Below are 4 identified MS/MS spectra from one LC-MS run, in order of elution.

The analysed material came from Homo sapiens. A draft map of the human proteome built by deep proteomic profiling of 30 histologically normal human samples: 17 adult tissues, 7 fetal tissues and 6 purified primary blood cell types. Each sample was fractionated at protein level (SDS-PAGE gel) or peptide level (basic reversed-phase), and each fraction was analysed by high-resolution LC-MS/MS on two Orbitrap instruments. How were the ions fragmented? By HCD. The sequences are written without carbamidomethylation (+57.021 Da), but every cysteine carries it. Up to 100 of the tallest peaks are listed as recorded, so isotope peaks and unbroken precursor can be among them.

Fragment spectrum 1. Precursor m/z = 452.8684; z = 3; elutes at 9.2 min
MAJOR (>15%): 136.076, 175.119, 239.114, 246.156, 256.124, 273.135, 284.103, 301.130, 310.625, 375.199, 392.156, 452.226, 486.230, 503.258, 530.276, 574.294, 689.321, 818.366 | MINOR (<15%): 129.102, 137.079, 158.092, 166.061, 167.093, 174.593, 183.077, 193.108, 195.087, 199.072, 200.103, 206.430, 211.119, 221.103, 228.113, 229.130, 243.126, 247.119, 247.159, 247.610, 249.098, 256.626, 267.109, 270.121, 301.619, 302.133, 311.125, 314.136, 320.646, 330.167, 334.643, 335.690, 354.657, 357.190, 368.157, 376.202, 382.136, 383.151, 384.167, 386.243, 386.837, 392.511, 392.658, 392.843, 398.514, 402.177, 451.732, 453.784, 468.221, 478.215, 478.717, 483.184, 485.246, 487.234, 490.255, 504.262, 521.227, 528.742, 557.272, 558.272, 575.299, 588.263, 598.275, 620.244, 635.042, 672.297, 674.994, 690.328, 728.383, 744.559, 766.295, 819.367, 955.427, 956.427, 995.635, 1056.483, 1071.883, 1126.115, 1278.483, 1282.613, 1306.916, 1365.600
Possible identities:
1. YHTHEDAQEAR 99%
Theoretical neutral mass: 1355.5854 Da
Intensity explained: 68%
Bonds covered: 10 of 10
Source protein: Phosphatidylinositol 3,4,5-trisphosphate-dependent Rac exchanger 1 protein (PREX1, Q8TCU6)
Observed mass: 1355.583 Da
Explained peaks:
mz,ion
175.12,y1
246.16,y2
375.20,y3
503.26,y4
574.29,y5
689.32,y6
818.37,y7
955.43,y8
478.22,y8 2+
528.74,y9 2+
398.51,y10 3+
301.13,b2
402.18,b3
270.12,b4 2+
334.64,b5 2+
392.16,b6 2+
158.09,y1-NH3
229.13,y2-NH3
357.19,y3-H2O
485.25,y4-H2O
486.23,y4-NH3
243.13,y4-H2O 2+
557.27,y5-NH3
672.30,y6-NH3
588.26,y10-H2O 2+
384.17,b3-H2O
521.23,b4-H2O
383.15,b6-H2O 2+
273.14,a2
200.10,int AQ
211.12,int HT-CO
221.10,int HT-H2O
239.11,int HT
249.10,int HE-H2O
267.11,int HE
368.16,int THE
382.14,int HED
483.18,int THED
136.08,imm Y
137.08,imm Y iso1
247.16,y2 iso1
302.13,b2 iso1
376.20,y3 iso1
392.66,b6 2+ iso1
478.72,y8 2+ iso1
487.23,y4-NH3 iso1
504.26,y4 iso1
558.27,y5-NH3 iso1
575.30,y5 iso1
690.33,y6 iso1
819.37,y7 iso1
956.43,y8 iso1

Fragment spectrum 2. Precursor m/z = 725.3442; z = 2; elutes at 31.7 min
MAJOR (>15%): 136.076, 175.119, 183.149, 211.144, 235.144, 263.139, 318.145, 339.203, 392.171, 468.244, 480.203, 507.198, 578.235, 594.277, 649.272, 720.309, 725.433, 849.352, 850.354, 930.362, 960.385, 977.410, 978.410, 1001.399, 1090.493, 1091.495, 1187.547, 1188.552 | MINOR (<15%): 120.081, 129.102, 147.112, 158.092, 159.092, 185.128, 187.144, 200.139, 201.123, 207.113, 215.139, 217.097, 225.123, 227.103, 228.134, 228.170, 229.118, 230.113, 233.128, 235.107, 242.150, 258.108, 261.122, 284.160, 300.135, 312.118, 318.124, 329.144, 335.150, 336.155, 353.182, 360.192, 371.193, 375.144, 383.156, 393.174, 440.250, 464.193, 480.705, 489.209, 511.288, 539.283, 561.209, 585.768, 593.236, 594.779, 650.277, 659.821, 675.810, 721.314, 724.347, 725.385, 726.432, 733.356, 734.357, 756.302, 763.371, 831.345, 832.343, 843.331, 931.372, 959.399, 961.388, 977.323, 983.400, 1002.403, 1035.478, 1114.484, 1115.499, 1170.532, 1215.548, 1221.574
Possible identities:
1. VYPLQEAAADGCR 99%
Theoretical neutral mass: 1448.6718 Da
Intensity explained: 75%
Bonds covered: 12 of 12
Source protein: Rho GTPase-activating protein 45 (ARHGAP45, Q92619)
Observed mass: 1448.674 Da
Explained peaks:
mz,ion
175.12,y1
335.15,y2
392.17,y3
507.20,y4
578.24,y5
649.27,y6
720.31,y7
849.35,y8
977.41,y9
489.21,y9 2+
1090.49,y10
1187.55,y11
594.28,y11 2+
675.81,y12 2+
263.14,b2
360.19,b3
158.09,y1-NH3
318.12,y2-NH3
375.14,y3-NH3
561.21,y5-NH3
831.35,y8-H2O
959.40,y9-H2O
960.39,y9-NH3
480.20,y9-H2O 2+
585.77,y11-NH3 2+
235.14,a2
183.15,int PL-CO
211.14,int PL
230.11,int QE-CO
233.13,int YP-CO
242.15,int LQ
258.11,int QE
261.12,int YP
329.14,int QEA
339.20,int PLQ
353.18,int LQE-H2O
371.19,int LQE
468.24,int PLQE
539.28,int PLQEA
136.08,imm Y
393.17,y3 iso1
480.71,y9-H2O 2+ iso1
594.78,y11 2+ iso1
650.28,y6 iso1
721.31,y7 iso1
832.34,y8-H2O iso1
850.35,y8 iso1
961.39,y9-NH3 iso1
978.41,y9 iso1
1091.50,y10 iso1
1188.55,y11 iso1

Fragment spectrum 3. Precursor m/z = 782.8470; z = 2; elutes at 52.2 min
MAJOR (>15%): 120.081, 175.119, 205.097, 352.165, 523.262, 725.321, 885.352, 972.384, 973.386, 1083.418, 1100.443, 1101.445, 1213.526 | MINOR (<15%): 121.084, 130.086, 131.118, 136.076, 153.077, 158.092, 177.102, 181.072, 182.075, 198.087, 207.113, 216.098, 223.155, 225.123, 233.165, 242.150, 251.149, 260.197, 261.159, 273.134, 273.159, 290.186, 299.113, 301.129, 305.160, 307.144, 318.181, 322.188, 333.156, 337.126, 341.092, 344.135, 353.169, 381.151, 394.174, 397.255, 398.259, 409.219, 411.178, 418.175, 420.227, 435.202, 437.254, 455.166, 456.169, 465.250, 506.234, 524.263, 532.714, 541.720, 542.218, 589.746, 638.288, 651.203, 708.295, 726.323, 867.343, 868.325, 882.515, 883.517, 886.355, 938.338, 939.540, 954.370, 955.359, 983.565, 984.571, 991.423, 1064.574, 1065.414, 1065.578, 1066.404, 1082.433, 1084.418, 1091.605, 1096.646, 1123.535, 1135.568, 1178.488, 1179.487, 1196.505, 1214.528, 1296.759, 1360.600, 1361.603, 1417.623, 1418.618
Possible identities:
1. FGFLQSCSDNSFR 99%
Theoretical neutral mass: 1563.6776 Da
Intensity explained: 83%
Bonds covered: 12 of 12
Source protein: BH3-interacting domain death agonist (BID, P55957)
Observed mass: 1563.679 Da
Explained peaks:
mz,ion
175.12,y1
322.19,y2
409.22,y3
523.26,y4
638.29,y5
725.32,y6
885.35,y7
972.38,y8
1100.44,y9
1213.53,y10
1360.60,y11
1417.62,y12
205.10,b2
352.17,b3
465.25,b4
158.09,y1-NH3
305.16,y2-NH3
506.23,y4-NH3
708.30,y6-NH3
867.34,y7-H2O
868.33,y7-NH3
954.37,y8-H2O
955.36,y8-NH3
1082.43,y9-H2O
1083.42,y9-NH3
541.72,y9-H2O 2+
1196.51,y10-NH3
177.10,a2
437.25,a4
198.09,int QS-H2O
216.10,int QS
233.17,int FL-CO
242.15,int LQ
261.16,int FL
318.18,int GFL
120.08,imm F
121.08,imm F iso1
353.17,b3 iso1
524.26,y4 iso1
542.22,y9-H2O 2+ iso1
726.32,y6 iso1
886.36,y7 iso1
973.39,y8 iso1
1084.42,y9-NH3 iso1
1101.45,y9 iso1
1214.53,y10 iso1
1418.62,y12 iso1

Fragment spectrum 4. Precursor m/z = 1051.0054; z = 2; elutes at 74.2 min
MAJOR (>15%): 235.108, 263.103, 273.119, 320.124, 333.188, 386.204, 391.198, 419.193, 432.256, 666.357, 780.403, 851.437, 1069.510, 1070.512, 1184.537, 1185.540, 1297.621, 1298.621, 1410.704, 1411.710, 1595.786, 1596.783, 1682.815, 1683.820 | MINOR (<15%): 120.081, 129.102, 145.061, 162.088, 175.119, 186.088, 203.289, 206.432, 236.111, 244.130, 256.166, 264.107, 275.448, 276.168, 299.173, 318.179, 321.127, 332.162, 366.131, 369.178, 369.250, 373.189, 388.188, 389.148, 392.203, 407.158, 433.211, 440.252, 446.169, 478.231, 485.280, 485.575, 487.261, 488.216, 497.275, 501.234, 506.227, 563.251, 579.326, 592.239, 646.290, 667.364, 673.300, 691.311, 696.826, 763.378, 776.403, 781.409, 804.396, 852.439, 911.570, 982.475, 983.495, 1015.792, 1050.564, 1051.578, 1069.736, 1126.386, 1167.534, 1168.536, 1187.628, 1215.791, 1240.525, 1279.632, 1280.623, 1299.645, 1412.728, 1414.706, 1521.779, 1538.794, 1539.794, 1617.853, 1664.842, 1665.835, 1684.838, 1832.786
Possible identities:
1. DFGVSGQLIDSMANSFVGTR 99%
Theoretical neutral mass: 2099.9946 Da
Intensity explained: 80%
Bonds covered: 18 of 19
Observed mass: 2099.996 Da
Explained peaks:
mz,ion
175.12,y1
276.17,y2
333.19,y3
432.26,y4
579.33,y5
666.36,y6
780.40,y7
851.44,y8
982.48,y9
1069.51,y10
1184.54,y11
1297.62,y12
1410.70,y13
1595.79,y15
1682.82,y16
263.10,b2
320.12,b3
419.19,b4
506.23,b5
563.25,b6
691.31,b7
804.40,b8
763.38,y7-NH3
488.22,b5-H2O
673.30,b7-H2O
235.11,a2
391.20,a4
478.23,a5
145.06,int SG
186.09,int GQ
244.13,int GVS
273.12,int SGQ
299.17,int GQL
386.20,int SGQL
120.08,imm F
236.11,a2 iso1
264.11,b2 iso1
321.13,b3 iso1
392.20,a4 iso1
667.36,y6 iso1
781.41,y7 iso1
852.44,y8 iso1
1070.51,y10 iso1
1185.54,y11 iso1
1298.62,y12 iso1
1411.71,y13 iso1
1596.78,y15 iso1
1683.82,y16 iso1
1684.84,y16 iso2